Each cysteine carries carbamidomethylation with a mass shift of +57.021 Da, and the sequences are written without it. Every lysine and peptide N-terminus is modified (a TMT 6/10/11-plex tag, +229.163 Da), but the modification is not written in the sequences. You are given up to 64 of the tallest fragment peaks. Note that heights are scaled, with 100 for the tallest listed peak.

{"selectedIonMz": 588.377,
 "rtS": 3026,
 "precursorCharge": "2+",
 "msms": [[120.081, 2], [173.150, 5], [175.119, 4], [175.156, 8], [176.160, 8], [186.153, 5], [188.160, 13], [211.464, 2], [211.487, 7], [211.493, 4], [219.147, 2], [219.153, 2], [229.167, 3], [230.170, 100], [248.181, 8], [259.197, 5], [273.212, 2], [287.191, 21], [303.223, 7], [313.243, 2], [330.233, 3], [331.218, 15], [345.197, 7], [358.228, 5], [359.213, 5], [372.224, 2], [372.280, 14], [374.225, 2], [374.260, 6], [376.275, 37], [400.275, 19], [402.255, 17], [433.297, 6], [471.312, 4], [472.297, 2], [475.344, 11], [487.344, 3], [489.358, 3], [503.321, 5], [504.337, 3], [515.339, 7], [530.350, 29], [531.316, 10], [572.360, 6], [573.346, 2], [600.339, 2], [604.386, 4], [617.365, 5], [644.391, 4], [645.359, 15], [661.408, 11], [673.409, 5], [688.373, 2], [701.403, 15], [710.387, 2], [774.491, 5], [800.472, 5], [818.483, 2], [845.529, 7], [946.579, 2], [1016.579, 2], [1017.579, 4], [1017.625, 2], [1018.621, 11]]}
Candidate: TALGEVK - 0.99
PTMs: only the fixed ones | Source protein: 2-oxo-4-hydroxy-4-carboxy-5-ureidoimidazoline decarboxylase (Urad, Q283N4) | Species: Mus musculus
Labelled peaks: cleaved tag at 230.170, a1 at 303.223, b1 at 331.218, a2 at 374.260, y1 at 376.275, b2 at 402.255, y2 at 475.344, a3 at 487.344, b3 at 515.339, b4 at 572.360, y3 at 604.386, y4 at 661.408, a5 at 673.409, b5 at 701.403, y5 at 774.491, b6 at 800.472, y6 at 845.529
Probably co-isolated: GLMNPGK, charge 2, m/z 587.85; its peaks: b2 at 400.275, y2 at 433.297, y3 at 530.350, b3 at 531.316, y4 at 644.391, b4 at 645.359

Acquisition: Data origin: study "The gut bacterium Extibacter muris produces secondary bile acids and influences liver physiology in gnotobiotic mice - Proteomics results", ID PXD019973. Sample origin: Mus musculus. Experimental condition: material: liver. Proteins were proteolysed with trypsin. Recorded on Q Exactive HF.